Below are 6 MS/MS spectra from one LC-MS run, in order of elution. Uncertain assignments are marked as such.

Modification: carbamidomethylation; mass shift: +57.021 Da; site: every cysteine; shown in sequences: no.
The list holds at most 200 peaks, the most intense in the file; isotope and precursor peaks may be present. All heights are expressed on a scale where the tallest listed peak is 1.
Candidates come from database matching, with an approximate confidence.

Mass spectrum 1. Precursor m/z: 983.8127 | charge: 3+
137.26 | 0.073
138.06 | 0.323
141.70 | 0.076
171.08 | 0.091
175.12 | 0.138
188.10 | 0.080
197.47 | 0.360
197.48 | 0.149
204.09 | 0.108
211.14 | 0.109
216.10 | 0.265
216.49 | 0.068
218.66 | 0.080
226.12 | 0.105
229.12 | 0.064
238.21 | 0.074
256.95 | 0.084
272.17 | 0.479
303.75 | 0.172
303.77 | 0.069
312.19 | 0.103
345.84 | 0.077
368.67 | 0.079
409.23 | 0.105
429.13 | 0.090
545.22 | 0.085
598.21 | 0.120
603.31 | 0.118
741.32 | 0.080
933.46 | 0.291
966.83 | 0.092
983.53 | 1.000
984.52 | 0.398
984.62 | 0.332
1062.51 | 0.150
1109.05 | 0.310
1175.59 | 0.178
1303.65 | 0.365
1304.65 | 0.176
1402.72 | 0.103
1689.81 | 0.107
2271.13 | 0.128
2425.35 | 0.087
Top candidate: TNDDSTVPLTGSAGETVGALEGSSVGHHPR selected as M+1
Probability: 0.90
Precursor neutral mass: 2948.416 Da (M+1 peak)
Identified fragments:
175.12	y1
272.17	y2
409.23	y3
603.31	y5
933.46	y9
1062.51	y10
1175.59	y11
1303.65	y13
1402.72	y14
216.10	b2
429.13	b4-NH3
188.10	a2
211.14	PL internal
312.19	PLT internal
1304.65	y13 iso1

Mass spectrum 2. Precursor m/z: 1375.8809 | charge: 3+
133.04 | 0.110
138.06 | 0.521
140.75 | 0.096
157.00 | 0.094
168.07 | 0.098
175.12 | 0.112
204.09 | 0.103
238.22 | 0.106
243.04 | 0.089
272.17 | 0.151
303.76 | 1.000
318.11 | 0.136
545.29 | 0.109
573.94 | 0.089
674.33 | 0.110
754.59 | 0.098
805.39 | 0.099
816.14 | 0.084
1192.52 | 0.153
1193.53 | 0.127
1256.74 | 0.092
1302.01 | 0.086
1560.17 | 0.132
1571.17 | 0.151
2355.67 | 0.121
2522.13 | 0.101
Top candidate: MDACCCSVGAAWGTEECEECPVRN[Deamidated]TPEYEELCPR selected as M+2
Probability: 0.30
Other candidates: MDACCCSVGAAWGTEECEECPVRNTPEYEELCPR selected as M+3, probability 0.30
Precursor neutral mass: 4124.621 Da (M+2 peak)
Identified fragments (top candidate):
175.12	y1
272.17	y2
545.29	y4
674.33	y5
318.11	b3
133.04	imm(C(cam))

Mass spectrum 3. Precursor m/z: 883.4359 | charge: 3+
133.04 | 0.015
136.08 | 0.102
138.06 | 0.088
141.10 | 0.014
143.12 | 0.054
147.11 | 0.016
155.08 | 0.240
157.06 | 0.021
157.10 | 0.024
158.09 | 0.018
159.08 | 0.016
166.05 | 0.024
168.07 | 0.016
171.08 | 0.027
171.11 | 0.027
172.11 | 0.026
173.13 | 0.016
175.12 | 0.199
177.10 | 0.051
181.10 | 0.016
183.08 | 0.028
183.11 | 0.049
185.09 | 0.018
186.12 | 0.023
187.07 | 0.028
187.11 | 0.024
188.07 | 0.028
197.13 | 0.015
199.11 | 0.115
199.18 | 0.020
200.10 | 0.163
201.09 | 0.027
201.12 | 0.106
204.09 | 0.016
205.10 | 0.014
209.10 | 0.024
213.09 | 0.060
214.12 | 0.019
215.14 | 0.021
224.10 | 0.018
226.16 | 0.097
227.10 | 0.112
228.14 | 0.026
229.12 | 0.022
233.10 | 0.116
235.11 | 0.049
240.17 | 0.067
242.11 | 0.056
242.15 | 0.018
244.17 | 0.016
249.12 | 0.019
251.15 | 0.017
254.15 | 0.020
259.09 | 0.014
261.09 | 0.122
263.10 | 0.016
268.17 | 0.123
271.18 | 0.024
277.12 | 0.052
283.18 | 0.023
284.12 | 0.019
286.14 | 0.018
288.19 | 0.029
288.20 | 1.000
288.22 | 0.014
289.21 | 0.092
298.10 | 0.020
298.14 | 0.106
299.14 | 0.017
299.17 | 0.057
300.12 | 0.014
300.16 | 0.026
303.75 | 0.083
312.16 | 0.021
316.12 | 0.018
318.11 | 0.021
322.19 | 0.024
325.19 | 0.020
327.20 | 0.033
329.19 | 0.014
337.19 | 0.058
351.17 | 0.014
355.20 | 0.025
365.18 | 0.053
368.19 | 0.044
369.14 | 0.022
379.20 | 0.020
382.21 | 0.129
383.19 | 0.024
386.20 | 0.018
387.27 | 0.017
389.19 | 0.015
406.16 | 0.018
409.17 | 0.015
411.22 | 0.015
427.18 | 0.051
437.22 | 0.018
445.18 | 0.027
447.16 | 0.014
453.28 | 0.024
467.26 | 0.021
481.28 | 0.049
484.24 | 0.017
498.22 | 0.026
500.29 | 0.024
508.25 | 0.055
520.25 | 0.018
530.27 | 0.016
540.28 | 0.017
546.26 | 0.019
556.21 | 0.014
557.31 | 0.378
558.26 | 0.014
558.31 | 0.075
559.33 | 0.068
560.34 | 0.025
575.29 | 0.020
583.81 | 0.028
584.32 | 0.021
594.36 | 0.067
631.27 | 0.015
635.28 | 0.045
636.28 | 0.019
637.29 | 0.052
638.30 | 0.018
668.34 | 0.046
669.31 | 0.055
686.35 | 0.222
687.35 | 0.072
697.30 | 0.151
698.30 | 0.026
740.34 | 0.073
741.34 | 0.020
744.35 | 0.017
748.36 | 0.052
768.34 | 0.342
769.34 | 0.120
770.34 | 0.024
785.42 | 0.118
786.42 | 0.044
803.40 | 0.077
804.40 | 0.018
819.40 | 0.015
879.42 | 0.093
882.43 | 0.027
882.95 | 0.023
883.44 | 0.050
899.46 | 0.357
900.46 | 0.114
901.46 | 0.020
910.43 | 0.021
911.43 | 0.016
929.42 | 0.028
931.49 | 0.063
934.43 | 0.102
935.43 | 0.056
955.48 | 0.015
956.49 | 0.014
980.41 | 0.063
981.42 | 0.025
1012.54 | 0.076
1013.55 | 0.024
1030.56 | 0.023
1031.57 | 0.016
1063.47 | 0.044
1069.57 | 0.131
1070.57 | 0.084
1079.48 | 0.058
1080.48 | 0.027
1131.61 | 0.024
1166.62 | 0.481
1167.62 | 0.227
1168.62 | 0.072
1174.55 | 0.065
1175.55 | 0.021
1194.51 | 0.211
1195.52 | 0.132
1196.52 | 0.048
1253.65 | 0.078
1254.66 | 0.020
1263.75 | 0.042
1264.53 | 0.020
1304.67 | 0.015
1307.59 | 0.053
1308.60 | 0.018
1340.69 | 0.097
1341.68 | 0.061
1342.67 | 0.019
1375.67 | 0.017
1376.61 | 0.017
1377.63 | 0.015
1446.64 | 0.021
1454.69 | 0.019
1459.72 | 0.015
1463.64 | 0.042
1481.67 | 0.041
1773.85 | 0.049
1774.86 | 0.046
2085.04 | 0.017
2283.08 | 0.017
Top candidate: MEGEIHAPDVDISSPGINVEGPDIR selected as M+1
Probability: 0.99
Precursor neutral mass: 2647.286 Da (M+1 peak)
Identified fragments:
175.12	y1
288.20	y2
500.29	y4
557.31	y5
686.35	y6
785.42	y7
899.46	y8
1012.54	y9
1069.57	y10
1166.62	y11
583.81	y11^2+
1253.65	y12
1340.69	y13
261.09	b2
318.11	b3
447.16	b4
697.30	b6
768.34	b7
980.41	b9
1079.48	b10
1194.51	b11
1307.59	b12
1481.67	b14
158.09	y1-NH3
271.18	y2-NH3
386.20	y3-NH3
540.28	y5-NH3
668.34	y6-H2O
575.29	y11-NH3^2+
1376.61	b13-H2O
1463.64	b14-H2O
233.10	a2
669.31	a6
740.34	a7
143.12	GI-CO internal
155.08	PG internal
157.10	SP-CO internal
159.08	EG-CO internal
171.11	GI internal
173.13	IS-CO internal
183.11	IS-H2O internal
185.09	SP internal
186.12	NV-CO internal
187.07	EG internal
201.12	IS internal
209.10	HA internal
213.09	PD internal
214.12	NV internal
224.10	SPG-H2O internal
228.14	IN internal
229.12	DI internal
242.11	SPG internal
251.15	IH internal
268.17	PGI internal
284.12	APD internal
286.14	VEG internal
298.10	EGE-H2O internal
300.16	GEI internal
312.16	PDV internal
316.12	EGE internal
322.19	IHA internal
327.20	INV internal
355.20	SPGI internal
382.21	PGIN internal
383.19	APDV internal
427.18	PDVD internal
437.22	GEIH internal
481.28	PGINV internal
289.21	y2 iso1
558.31	y5 iso1
584.32	y11^2+ iso1
687.35	y6 iso1
698.30	b6 iso1
741.34	a7 iso1
769.34	b7 iso1
770.34	b7 iso2
786.42	y7 iso1
900.46	y8 iso1
901.46	y8 iso2
981.42	b9 iso1
1013.55	y9 iso1
1070.57	y10 iso1
1080.48	b10 iso1
1167.62	y11 iso1
1168.62	y11 iso2
1195.52	b11 iso1
1196.52	b11 iso2
1254.66	y12 iso1
1308.60	b12 iso1
1341.68	y13 iso1

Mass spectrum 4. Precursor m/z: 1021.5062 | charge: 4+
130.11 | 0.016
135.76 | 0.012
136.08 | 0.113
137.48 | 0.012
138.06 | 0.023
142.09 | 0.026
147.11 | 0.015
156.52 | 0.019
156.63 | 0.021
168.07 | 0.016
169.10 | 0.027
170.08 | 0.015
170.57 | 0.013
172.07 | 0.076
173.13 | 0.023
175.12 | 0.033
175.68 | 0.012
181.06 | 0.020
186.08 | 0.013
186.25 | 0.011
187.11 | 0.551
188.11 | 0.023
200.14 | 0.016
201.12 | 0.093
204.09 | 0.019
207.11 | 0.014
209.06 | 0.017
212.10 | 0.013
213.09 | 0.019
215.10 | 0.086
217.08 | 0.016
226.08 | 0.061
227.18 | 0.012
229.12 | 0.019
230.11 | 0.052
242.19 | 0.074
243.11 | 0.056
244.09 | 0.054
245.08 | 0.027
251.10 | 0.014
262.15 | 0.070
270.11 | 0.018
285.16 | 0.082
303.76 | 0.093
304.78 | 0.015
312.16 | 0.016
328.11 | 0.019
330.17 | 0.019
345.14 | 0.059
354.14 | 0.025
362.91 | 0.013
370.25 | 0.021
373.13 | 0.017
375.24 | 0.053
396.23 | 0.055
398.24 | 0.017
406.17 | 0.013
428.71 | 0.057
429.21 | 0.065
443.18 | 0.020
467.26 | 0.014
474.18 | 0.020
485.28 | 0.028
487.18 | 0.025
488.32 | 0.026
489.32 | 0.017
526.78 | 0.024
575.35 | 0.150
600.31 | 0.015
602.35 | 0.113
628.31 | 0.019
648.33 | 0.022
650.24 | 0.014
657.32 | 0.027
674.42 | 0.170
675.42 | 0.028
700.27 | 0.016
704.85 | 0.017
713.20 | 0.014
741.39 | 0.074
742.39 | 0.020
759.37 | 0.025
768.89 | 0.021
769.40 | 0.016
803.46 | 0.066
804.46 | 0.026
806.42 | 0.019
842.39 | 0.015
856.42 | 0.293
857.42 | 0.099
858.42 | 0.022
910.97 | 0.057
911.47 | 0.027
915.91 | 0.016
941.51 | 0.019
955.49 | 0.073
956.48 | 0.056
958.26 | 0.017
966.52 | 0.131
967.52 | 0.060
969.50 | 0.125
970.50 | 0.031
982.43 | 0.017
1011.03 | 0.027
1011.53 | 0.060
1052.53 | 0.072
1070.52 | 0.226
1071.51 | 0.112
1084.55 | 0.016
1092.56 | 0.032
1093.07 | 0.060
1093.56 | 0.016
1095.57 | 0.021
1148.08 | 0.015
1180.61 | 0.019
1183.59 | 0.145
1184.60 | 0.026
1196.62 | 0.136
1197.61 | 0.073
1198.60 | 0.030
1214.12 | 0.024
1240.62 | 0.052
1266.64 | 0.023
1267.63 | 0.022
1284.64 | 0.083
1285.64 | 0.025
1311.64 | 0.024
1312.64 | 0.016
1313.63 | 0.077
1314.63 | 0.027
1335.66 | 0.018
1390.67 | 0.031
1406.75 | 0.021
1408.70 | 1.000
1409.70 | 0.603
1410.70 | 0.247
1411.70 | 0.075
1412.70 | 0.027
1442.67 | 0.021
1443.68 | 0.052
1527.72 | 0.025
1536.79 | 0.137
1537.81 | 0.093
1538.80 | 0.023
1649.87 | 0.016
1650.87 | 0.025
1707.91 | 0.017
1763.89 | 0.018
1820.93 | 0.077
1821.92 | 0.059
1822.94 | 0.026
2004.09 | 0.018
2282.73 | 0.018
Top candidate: DVPGDRTTIDLTQDENQYSIGNLKPDTEYEVSLISR selected as M+1
Probability: 0.95
Precursor neutral mass: 4081.996 Da (M+1 peak)
Identified fragments:
175.12	y1
262.15	y2
375.24	y3
488.32	y4
575.35	y5
674.42	y6
803.46	y7
966.52	y8
1095.57	y9
1196.62	y10
1311.64	y11
1408.70	y12
704.85	y12^2+
1536.79	y13
768.89	y13^2+
1649.87	y14
1763.89	y15
1820.93	y16
910.97	y16^2+
1011.03	y18^2+
1092.56	y19^2+
1335.66	y23^2+
215.10	b2
312.16	b3
842.39	b8
955.49	b9
1070.52	b10
1183.59	b11
1284.64	b12
1527.72	b14
1443.68	b26^2+
1390.67	y12-H2O
1148.08	y20-NH3^2+
1266.64	b12-H2O
187.11	a2
172.07	GN internal
173.13	SI-CO internal
201.12	SI internal
212.10	TQ-H2O internal
213.09	PD internal
217.08	DT internal
227.18	LI internal
229.12	ID internal
230.11	TQ internal
242.19	LK internal
243.11	NQ internal
244.09	QD internal
245.08	DE internal
251.10	YS internal
270.11	PGD internal
285.16	IGN internal
330.17	TID internal
345.14	TQD internal
373.13	QDE internal
398.24	IGNL internal
406.17	NQY internal
443.18	PDTE internal
474.18	TQDE internal
487.18	QDEN internal
628.31	PGDRTT internal
136.08	imm(Y)
188.11	a2 iso1
489.32	y4 iso1
675.42	y6 iso1
804.46	y7 iso1
911.47	y16^2+ iso1
956.48	b9 iso1
967.52	y8 iso1
1011.53	y18^2+ iso1
1071.51	b10 iso1
1093.07	y19^2+ iso1
1093.56	y19^2+ iso2
1184.60	b11 iso1
1197.61	y10 iso1
1267.63	b12-H2O iso1
1285.64	b12 iso1
1312.64	y11 iso1
1409.70	y12 iso1
1410.70	y12 iso2
1411.70	y12 iso3
1650.87	y14 iso1
1821.92	y16 iso1
1822.94	y16 iso2

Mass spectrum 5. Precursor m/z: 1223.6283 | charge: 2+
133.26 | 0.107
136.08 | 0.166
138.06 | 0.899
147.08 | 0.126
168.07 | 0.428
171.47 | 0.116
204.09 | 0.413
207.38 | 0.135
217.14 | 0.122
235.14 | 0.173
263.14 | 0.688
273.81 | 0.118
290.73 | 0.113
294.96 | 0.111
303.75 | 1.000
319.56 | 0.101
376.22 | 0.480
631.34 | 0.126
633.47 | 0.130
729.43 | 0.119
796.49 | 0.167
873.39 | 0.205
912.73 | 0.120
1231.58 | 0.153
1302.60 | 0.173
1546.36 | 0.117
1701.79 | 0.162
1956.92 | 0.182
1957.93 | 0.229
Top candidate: YVLLPASVNWASGLTPEQSCPR selected as M+1
Probability: 0.90
Precursor neutral mass: 2445.242 Da (M+1 peak)
Identified fragments:
873.39	y7
1231.58	y11
1302.60	y12
1701.79	y15
1956.92	y18
263.14	b2
376.22	b3
235.14	a2
136.08	imm(Y)
1957.93	y18 iso1

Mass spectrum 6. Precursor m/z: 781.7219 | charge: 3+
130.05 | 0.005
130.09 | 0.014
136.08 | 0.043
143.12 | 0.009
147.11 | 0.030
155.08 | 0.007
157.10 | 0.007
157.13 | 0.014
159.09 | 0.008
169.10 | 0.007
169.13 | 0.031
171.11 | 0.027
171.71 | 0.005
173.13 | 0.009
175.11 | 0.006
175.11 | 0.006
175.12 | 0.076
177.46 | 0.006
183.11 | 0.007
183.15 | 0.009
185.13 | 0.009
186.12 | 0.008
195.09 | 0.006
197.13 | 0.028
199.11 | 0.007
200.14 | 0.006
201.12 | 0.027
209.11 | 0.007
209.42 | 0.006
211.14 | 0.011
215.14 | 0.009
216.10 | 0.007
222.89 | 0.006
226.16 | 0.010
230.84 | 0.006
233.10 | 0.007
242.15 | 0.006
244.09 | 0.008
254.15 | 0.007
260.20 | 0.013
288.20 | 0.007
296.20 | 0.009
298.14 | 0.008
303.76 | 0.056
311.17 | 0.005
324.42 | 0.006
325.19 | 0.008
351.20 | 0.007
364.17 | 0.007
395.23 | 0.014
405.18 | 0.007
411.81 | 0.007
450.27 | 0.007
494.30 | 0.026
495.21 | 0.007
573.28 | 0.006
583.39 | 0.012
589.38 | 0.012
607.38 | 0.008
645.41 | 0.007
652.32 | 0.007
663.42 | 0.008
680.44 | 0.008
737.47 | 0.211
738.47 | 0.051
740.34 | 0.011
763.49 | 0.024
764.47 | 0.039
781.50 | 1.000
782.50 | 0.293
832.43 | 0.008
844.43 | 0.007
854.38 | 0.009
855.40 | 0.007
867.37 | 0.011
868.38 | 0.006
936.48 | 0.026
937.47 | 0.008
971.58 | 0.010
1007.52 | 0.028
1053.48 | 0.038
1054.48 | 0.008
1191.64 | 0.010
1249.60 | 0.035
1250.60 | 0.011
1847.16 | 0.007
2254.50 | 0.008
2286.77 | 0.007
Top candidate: LAMQEFM[Oxidation]ILPVGAANFSEAMR selected as M+1
Probability: 0.85
Other candidates: LAM[Oxidation]QEFMILPVGAANFSEAMR selected as M+1, probability 0.05
Precursor neutral mass: 2342.144 Da (M+1 peak)
Identified fragments (top candidate):
175.12	y1
740.34	y6
854.38	y7
1053.48	y10
1249.60	y12
185.13	b2
573.28	b5
867.37	b7
157.13	a2
868.38	b7 iso1
1054.48	y10 iso1
1250.60	y12 iso1

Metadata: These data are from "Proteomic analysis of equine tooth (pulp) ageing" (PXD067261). Sample source (organism): Equus caballus. Label-free proteomics of horse cheek tooth dental pulp to characterise protein changes with ageing and dental disease. Teeth came from mature adult, old healthy and diseased (apical infection) horses, with old healthy teeth as age-matched controls for disease. Sample details: material: dental pulp of cheek tooth; extract: guanidine hydrochloride extract. Peptides were produced with trypsin as the protease. Spectra from Q Exactive HF.